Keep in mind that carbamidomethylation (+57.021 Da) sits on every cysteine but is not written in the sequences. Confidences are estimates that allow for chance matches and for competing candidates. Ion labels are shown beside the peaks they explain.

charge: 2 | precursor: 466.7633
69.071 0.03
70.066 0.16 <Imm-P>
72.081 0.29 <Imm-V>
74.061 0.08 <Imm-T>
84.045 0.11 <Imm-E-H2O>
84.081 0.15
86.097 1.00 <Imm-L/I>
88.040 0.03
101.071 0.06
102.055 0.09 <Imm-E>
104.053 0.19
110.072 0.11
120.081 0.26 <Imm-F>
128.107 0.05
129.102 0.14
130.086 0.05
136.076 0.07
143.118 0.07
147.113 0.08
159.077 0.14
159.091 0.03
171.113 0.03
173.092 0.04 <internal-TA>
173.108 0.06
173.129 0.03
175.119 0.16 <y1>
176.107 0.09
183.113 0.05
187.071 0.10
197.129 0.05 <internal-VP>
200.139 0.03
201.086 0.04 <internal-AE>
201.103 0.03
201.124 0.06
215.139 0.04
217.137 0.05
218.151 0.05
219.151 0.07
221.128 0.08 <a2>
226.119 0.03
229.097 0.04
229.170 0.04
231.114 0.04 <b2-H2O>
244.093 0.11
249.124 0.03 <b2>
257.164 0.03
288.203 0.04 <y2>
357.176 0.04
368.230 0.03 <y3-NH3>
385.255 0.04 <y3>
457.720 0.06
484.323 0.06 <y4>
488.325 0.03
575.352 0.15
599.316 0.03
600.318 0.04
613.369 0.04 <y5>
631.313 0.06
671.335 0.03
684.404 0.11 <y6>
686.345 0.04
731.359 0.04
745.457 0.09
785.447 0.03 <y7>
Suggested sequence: FTAEVPIR - 0.99
Modifications: none
Chemical formula: C43H69N11O12
Theoretical neutral mass: 931.5127 Da
Mass error: -0.7 ppm
Intensity explained: 50%
From protein: Autophagy-related protein 2 homolog B (Atg2b, Q80XK6)
Position in protein: 1810-1817
Protein's organism: Mus musculus

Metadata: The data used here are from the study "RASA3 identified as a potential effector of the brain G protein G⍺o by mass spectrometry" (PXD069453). Sample source (organism): Mus musculus. Recorded for this sample: material: whole brain lysate immunoprecipitate; treatment: anti-Gαo IP, GTPγS; dose: 100 µM nucleotide; extract: gel plug in-gel tryptic digest. Digestion of the proteins employed trypsin. Instrument | Q Exactive Plus.